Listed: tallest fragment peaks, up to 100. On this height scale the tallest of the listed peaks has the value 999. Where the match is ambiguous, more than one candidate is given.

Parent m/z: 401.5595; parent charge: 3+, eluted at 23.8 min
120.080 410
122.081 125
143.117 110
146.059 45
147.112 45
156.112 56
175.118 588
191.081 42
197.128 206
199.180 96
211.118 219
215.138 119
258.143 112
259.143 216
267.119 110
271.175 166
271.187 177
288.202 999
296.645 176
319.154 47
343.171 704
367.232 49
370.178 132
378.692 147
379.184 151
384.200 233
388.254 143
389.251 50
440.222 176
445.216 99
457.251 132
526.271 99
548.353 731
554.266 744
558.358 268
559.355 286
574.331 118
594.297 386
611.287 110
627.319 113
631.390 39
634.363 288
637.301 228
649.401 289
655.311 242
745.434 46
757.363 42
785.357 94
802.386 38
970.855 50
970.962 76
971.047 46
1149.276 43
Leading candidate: ARDPNTFLLR
Posterior probability: 99%
Modified residues: none
Monoisotopic mass: 1201.6568 Da
Precursor mass error: -0.1 ppm
Intensity explained: 57%
Bonds covered: 7 of 9
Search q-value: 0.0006
Protein: Nucleolar GTP-binding protein 2 (SS50377_10904, V6M616)
Position in protein: 85-94
Order not fixed by the main ion series: A1-D3
Ions assigned: 288.202 y2, 554.266 b5, 548.353 y4, 343.171 b3, 175.118 y1, 120.080 imm F, 649.401 y5, 655.311 b6, 637.301 b6-H2O, 211.118 b2-NH3, 440.222 b4, 271.175 y2-NH3, 627.319 a6, 526.271 a5, 785.357 b7-NH3, 319.154 b6-H2O++, 745.434 y6-H2O, 631.390 y5-H2O, 802.386 b7

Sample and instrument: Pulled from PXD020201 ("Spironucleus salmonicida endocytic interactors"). In terms of species, the sample is from Spironucleus salmonicida. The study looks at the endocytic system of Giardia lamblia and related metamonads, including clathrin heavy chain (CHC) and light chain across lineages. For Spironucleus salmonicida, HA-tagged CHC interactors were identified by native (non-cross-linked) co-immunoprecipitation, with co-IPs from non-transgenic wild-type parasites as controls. Experimental condition: extract: native anti-HA co-immunoprecipitation eluate. The sample was digested using trypsin. Acquisition instrument: Orbitrap Fusion Lumos.